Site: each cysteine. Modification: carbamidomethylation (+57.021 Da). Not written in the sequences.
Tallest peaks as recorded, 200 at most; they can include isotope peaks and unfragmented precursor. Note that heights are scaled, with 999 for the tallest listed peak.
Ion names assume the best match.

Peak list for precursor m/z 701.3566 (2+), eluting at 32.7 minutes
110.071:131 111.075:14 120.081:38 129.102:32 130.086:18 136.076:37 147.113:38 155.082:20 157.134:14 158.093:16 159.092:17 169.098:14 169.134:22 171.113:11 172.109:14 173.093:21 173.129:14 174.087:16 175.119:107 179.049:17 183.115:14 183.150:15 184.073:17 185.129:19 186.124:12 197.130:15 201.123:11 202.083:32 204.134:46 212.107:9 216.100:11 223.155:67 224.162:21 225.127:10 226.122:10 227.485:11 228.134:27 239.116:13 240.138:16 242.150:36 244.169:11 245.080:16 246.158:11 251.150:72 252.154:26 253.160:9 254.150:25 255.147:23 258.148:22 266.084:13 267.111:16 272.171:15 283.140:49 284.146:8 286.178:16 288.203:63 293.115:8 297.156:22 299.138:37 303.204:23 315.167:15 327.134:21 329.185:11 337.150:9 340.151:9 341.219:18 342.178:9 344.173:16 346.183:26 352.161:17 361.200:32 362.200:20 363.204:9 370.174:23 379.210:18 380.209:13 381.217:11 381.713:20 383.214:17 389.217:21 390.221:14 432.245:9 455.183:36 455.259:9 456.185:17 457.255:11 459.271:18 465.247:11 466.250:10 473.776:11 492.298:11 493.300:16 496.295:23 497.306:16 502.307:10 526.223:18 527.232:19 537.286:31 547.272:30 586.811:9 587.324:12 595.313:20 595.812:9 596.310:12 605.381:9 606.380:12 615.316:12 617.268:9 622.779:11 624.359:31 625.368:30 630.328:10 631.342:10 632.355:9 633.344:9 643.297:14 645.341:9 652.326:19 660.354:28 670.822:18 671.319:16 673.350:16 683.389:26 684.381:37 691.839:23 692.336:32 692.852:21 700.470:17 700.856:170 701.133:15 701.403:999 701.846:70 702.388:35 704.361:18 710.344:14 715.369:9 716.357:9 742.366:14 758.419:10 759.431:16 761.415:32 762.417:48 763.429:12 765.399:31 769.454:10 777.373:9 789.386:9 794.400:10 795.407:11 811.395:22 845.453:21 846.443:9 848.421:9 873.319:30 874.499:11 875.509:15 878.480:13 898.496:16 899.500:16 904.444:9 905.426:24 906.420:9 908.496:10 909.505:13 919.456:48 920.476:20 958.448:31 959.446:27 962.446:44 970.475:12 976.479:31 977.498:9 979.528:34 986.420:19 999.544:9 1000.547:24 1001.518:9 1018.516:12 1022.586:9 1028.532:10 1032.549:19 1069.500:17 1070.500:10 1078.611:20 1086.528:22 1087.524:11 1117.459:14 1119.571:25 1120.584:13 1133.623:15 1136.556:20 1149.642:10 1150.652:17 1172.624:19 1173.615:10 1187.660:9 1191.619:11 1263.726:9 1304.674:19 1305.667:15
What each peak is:
- y1 +K, 147.113
- y2 +G, 204.134
- y3 +V, 303.204
- y4 +E, 432.245
- y5 +D, 547.272
- y6 +I, 660.354
- y7 +V, 759.431
- y8 +C, 919.456
- y9 +I, 1032.549
- y10 +S, 1119.571
- y12 +GQ, 1304.674
- b2 +PG, 155.082
- b3 +Q, 283.140
- b4 +S, 370.174
- b6 +IC, 643.297
- b7 +V, 742.366
- b9 +ID, 970.475
- y1-H2O, 129.102
- y1-NH3, 130.086
- y2-H2O, 186.124
- y3-NH3, 286.178
- y11-H2O²⁺, 615.316
- b4-H2O, 352.161
- b5-H2O, 465.247
- a3, 255.147
- a4, 342.178
- p-NH3²⁺, 692.852
- b3 M+1, 284.146
- y10 M+1, 1120.584
- y12 M+1, 1305.667
Best candidate: PGQSICVIDEVGK
Conf.: 0.99
PTMs: only the fixed ones
Formula: C59H100N16O21S
Monoisotopic mass: 1400.6970 Da
Explained intensity: 13%
Backbone bonds with an ion: 12 of 12
Source protein: Cancer-related nucleoside-triphosphatase homolog (NTPCR, Q1LZ78)
Precursor neutral mass: 1400.699 Da
Residues whose order the peaks leave open: none

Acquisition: The specimen is from Bos taurus. Protease for the digest: trypsin. MS/MS on Q Exactive HF, fragmentation by HCD.